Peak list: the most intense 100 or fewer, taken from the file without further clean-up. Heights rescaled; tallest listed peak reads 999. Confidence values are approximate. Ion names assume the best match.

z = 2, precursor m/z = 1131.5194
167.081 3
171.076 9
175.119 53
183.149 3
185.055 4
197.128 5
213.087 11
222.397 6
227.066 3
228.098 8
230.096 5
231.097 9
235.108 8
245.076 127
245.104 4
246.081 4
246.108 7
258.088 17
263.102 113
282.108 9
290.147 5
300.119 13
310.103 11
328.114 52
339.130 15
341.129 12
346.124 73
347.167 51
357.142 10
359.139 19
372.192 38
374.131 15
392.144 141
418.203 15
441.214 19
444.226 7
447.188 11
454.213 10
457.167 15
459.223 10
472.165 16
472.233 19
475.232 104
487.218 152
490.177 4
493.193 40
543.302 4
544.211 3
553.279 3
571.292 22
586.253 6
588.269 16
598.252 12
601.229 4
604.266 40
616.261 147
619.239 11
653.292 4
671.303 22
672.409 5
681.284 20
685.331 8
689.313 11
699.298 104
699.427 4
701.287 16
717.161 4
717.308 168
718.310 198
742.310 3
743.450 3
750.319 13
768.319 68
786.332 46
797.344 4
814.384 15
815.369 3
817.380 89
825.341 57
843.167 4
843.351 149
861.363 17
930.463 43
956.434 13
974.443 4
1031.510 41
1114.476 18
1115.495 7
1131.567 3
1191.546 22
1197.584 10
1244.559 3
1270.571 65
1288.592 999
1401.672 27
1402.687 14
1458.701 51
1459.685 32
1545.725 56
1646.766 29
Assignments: {"1288.592": "y12", "718.310": "y7", "717.308": "b6", "487.218": "b4", "843.351": "b8-H2O", "616.261": "b5", "392.144": "int(FDE)", "245.076": "int(DE)", "263.102": "int(FD)", "699.298": "b6-H2O", "817.380": "y8", "346.124": "int(DET)", "1545.725": "y15", "175.119": "y1", "328.114": "int(DET-H2O)", "1458.701": "y14", "347.167": "y3", "786.332": "b7-H2O", "930.463": "y9", "1031.510": "y10", "604.266": "y6", "493.193": "int(FDET)", "372.192": "b3", "1646.766": "y16", "1401.672": "y13", "1191.546": "y11", "571.292": "int(PC[Carbamidomethyl]TLV)", "359.139": "int(PC[Carbamidomethyl]T)", "258.088": "int(PC[Carbamidomethyl])", "861.363": "b8", "588.269": "a5", "701.287": "y7-NH3", "374.131": "int(FDE-H2O)", "418.203": "y4", "1402.687": "y13 isotope", "956.434": "b9-H2O", "341.129": "int(PC[Carbamidomethyl]T-H2O)", "598.252": "b5-H2O", "213.087": "int(ET-H2O)", "689.313": "a6", "459.223": "a4", "231.097": "int(ET)", "235.108": "int(FD-CO)", "685.331": "int(PC[Carbamidomethyl]TLVN)", "228.098": "int(TSG-H2O)", "246.108": "int(TSG)", "586.253": "y6-H2O", "230.096": "int(PC[Carbamidomethyl]-CO)", "290.147": "y2", "197.128": "a2", "246.081": "int(DE) isotope", "974.443": "b9", "227.066": "int(DE-H2O)"}
Candidates:
* [Gln->pyro-Glu]-QIFDETSGLPC[Carbamidomethyl]TLVNEGAGDR [near certain, 99%]
Modified residues: cyclisation to pyroglutamate on the N-terminus and carbamidomethylation on C11; Elemental formula: C95H148N26O36S; Precursor error: -1.2 ppm; Cleavages seen: 17 of 20; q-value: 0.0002; Taxon: Verticillium dahliae

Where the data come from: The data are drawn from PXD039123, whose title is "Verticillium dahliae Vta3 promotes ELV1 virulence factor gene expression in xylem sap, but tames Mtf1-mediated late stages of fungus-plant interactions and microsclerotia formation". Biological source: Verticillium dahliae JR2. Conditions of this sample: strain: JR2; material: mycelium; medium: potato dextrose medium; time: 5 days growth; extract: GFP-Trap pull-down eluate. The peptides come from proteins digested with trypsin. Run on Q Exactive HF. Charge deconvolution was applied to those fragments whose charge was readable.